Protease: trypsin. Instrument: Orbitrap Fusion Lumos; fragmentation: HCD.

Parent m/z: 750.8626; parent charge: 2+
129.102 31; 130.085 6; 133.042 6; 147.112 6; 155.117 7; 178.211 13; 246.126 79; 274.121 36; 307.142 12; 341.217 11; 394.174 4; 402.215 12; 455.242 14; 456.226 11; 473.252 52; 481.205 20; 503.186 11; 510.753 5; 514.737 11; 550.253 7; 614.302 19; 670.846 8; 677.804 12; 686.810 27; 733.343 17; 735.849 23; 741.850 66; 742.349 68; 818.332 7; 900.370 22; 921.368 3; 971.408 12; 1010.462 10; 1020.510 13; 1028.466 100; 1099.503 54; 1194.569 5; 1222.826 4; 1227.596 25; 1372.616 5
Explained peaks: 147.112 = y1, 900.370 = b8, 971.408 = b9, 129.102 = y1-H2O, 130.085 = y1-NH3, 741.850 = precursor-H2O++, 742.349 = precursor-NH3++, 133.042 = imm C(cam)
Peptide candidates:
- LDAPMPDC[+57.0215]AGVGAVK: 60%